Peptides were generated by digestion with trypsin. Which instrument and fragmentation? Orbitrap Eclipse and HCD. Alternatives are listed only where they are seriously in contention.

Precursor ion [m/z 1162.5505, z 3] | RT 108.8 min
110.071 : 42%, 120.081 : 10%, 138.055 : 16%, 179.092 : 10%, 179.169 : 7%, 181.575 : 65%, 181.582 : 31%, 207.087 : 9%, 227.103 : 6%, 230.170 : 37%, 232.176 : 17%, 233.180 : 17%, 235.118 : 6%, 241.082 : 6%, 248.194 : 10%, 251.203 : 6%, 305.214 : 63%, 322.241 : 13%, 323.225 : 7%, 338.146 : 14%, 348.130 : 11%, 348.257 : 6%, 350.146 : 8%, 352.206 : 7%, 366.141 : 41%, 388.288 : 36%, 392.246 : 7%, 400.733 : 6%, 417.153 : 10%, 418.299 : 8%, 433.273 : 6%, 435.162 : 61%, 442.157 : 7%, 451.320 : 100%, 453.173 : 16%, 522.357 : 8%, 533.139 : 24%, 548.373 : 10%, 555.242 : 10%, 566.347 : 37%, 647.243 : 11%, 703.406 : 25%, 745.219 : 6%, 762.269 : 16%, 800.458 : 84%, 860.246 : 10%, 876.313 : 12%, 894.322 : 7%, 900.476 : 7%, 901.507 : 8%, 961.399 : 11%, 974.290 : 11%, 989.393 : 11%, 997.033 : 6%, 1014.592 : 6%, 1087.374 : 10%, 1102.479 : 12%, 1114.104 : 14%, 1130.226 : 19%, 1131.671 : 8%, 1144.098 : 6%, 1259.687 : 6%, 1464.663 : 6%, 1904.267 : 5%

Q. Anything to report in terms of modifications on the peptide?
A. Yes, record acetylation on the N-terminus, phosphorylation on S4, a TMTpro tag on K13 and a TMTpro tag on K24.

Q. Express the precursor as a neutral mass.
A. From (m/z − 1.00728) × 3 we get 3484.630 Da.

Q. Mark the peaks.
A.
m/z 110.071: Imm-H
m/z 120.081: Imm-F
m/z 235.118: internal-PH
m/z 305.214: cleaved tag
m/z 338.146: a3
m/z 348.130: b3-H2O
m/z 350.146: internal-PHD
m/z 352.206: y3++
m/z 366.141: b3
m/z 400.733: y4++
m/z 435.162: b4-H3PO4
m/z 442.157: internal-PDDN
m/z 451.320: y1
m/z 533.139: b4
m/z 555.242: internal-PDDNI
m/z 566.347: y2
m/z 647.243: b6-H3PO4
m/z 703.406: y3
m/z 745.219: b6
m/z 762.269: b7-H3PO4
m/z 800.458: y4
m/z 860.246: b7
m/z 876.313: b8-H3PO4
m/z 901.507: y5
m/z 974.290: b8
m/z 989.393: b9-H3PO4
m/z 1014.592: y6
m/z 1087.374: b9
m/z 1102.479: b10-H3PO4

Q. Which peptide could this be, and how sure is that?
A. [Acetyl]-GEHS[Phospho]PDDNIIFFK[TMTpro]GEEDDLTPHDK[TMTpro] [0.99]

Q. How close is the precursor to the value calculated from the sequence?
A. That is an error of -0.7 ppm, since the calculated m/z is 1162.5513.

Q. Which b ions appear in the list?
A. b3, b4, b6, b7, b8 and b9.